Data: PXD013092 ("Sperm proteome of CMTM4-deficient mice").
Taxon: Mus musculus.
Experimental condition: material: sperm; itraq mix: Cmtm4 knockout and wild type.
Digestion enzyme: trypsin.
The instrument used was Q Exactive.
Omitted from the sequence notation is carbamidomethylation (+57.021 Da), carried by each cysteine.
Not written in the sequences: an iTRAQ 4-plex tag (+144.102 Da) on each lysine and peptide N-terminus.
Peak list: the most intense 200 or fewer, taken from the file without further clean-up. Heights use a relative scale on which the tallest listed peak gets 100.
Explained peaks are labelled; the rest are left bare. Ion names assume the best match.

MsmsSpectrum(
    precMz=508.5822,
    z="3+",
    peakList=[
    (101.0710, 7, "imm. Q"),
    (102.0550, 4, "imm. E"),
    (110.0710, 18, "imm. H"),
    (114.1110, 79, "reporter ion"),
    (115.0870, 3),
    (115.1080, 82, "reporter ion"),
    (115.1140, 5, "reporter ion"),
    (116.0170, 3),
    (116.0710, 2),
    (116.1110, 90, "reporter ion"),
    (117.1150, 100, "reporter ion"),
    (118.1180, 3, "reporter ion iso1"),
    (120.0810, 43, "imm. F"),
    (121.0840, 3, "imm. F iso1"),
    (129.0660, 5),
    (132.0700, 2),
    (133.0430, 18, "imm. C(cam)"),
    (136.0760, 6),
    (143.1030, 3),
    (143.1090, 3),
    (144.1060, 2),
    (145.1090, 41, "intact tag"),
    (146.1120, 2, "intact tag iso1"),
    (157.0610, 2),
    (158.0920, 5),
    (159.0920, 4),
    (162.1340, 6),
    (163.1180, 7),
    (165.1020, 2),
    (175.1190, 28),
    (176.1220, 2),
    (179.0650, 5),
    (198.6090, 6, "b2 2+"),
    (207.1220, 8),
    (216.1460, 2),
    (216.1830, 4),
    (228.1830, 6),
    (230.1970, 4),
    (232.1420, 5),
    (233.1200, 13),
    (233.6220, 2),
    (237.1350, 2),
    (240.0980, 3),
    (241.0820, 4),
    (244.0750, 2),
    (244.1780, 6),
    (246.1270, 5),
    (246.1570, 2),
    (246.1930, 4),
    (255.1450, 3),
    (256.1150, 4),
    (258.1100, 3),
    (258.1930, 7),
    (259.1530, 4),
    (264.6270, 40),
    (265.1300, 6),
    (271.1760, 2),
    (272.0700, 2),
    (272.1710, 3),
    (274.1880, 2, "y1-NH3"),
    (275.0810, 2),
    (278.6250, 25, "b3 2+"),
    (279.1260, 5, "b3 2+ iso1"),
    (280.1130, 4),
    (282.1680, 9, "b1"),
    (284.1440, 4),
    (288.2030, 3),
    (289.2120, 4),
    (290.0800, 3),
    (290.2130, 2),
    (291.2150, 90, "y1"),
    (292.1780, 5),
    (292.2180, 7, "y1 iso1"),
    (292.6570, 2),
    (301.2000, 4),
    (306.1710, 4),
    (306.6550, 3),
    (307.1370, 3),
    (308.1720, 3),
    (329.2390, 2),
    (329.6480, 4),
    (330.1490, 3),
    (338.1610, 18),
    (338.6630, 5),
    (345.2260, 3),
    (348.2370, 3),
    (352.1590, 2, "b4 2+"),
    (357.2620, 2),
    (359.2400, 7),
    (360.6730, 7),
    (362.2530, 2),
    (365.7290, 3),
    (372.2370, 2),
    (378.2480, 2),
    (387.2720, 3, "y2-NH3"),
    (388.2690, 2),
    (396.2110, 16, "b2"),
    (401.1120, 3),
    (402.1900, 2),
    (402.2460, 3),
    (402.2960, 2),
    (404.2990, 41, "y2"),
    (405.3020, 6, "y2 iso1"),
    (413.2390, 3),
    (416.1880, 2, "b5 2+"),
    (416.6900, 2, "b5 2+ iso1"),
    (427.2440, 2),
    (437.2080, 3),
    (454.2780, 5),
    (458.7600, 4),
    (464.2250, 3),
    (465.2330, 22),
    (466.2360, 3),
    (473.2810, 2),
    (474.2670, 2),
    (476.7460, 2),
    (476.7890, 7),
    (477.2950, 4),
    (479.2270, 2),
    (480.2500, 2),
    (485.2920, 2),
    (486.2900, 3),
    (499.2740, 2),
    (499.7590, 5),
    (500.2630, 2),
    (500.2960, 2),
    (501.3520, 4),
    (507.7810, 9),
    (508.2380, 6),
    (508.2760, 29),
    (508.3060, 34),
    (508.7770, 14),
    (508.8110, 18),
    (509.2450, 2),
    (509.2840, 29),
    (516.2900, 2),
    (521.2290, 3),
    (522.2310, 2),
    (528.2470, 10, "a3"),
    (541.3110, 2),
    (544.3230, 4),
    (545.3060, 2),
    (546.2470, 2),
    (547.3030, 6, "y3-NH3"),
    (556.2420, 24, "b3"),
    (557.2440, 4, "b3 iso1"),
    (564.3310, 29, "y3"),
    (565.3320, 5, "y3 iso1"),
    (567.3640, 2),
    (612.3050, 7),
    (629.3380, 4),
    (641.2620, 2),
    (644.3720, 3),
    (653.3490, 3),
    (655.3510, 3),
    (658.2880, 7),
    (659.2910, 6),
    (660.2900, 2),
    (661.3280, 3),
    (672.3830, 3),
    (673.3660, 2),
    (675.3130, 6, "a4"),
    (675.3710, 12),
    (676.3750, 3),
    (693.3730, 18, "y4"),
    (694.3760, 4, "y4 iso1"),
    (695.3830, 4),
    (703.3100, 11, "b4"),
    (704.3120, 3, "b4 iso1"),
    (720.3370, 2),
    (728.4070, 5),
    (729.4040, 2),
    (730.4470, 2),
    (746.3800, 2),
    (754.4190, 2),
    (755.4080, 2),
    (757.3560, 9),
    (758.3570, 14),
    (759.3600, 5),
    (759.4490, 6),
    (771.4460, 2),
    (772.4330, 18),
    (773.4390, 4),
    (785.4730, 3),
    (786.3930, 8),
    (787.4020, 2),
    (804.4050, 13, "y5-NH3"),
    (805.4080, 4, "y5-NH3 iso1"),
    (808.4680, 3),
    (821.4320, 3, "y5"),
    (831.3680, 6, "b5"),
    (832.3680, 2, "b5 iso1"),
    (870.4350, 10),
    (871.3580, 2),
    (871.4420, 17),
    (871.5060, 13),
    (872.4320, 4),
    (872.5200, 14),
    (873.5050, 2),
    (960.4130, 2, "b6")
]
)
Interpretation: HNCFQECLK
P(correct): 99%
Mods: only the fixed ones; Elemental formula: C59[13C]6H102N18[15N]2O18S2; Bonds covered: 8 of 8; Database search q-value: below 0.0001; Protein: Isoleucine--tRNA ligase, cytoplasmic (Iars1, Q8BU30); Location: 25-33; Precursor neutral mass: 1522.725 Da